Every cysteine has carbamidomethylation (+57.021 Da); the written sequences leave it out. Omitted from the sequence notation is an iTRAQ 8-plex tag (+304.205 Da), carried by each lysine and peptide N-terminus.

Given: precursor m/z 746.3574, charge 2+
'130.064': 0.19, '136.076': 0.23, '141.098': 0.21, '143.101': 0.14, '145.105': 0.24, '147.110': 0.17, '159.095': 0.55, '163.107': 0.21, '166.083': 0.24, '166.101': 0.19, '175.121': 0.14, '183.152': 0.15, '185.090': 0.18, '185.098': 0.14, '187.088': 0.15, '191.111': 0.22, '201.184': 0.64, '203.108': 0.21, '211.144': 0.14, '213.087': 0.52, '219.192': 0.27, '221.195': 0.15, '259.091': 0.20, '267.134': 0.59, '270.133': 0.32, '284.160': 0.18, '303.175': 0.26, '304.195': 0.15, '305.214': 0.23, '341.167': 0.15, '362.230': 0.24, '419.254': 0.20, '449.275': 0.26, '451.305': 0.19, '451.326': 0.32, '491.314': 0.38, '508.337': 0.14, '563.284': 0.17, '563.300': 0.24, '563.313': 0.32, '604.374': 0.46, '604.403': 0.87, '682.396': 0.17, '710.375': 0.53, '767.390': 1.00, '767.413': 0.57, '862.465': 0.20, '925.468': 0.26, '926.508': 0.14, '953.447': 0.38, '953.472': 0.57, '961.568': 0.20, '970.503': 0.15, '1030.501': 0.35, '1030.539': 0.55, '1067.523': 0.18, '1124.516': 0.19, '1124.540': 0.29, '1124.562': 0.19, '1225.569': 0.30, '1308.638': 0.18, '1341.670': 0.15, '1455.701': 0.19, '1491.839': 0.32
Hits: {"GSNFGWNGTTF": "confident, 99%"}
Mods: only the fixed ones
Molecular formula: C61[13C]7H94N17[15N]O20
Calculated mass: 1490.7097 Da
Bonds covered: 9 of 10
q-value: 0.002
From protein: Macrophage migration inhibitory factor (Ahy_B02g061365, A0A445AL00)
Species: Arachis hypogaea
Order taken from the database: T10-F11
Assignments:
'130.064': 0.19 ?, '136.076': 0.23 ?, '141.098': 0.21 ?, '143.101': 0.14 ?, '145.105': 0.24 ?, '147.110': 0.17 ?, '159.095': 0.55 ?, '163.107': 0.21 ?, '166.083': 0.24 ?, '166.101': 0.19 ?, '175.121': 0.14 ?, '183.152': 0.15 ?, '185.090': 0.18 ?, '185.098': 0.14 ?, '187.088': 0.15 ?, '191.111': 0.22 ?, '201.184': 0.64 ?, '203.108': 0.21 ?, '211.144': 0.14 ?, '213.087': 0.52 ?, '219.192': 0.27 ?, '221.195': 0.15 ?, '259.091': 0.20 ?, '267.134': 0.59 y2+, '270.133': 0.32 ?, '284.160': 0.18 ?, '303.175': 0.26 ?, '304.195': 0.15 ?, '305.214': 0.23 whole tag, '341.167': 0.15 ?, '362.230': 0.24 b1+, '419.254': 0.20 ?, '449.275': 0.26 b2+, '451.305': 0.19 ?, '451.326': 0.32 ?, '491.314': 0.38 ?, '508.337': 0.14 ?, '563.284': 0.17 ?, '563.300': 0.24 ?, '563.313': 0.32 b3+, '604.374': 0.46 ?, '604.403': 0.87 ?, '682.396': 0.17 ?, '710.375': 0.53 b4+, '767.390': 1.00 b5+, '767.413': 0.57 ?, '862.465': 0.20 ?, '925.468': 0.26 ?, '926.508': 0.14 ?, '953.447': 0.38 ?, '953.472': 0.57 b6+, '961.568': 0.20 ?, '970.503': 0.15 ?, '1030.501': 0.35 ?, '1030.539': 0.55 ?, '1067.523': 0.18 b7+, '1124.516': 0.19 ?, '1124.540': 0.29 b8+, '1124.562': 0.19 ?, '1225.569': 0.30 b9+, '1308.638': 0.18 b10-H2O+, '1341.670': 0.15 ?, '1455.701': 0.19 ?, '1491.839': 0.32 ?

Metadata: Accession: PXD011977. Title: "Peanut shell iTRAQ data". The sample was prepared from Arachis hypogaea. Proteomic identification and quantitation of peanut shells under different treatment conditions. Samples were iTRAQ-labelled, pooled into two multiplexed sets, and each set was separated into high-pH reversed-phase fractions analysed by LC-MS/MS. Proteins were digested with trypsin. The mass spectrometer used for acquisition was TripleTOF 5600.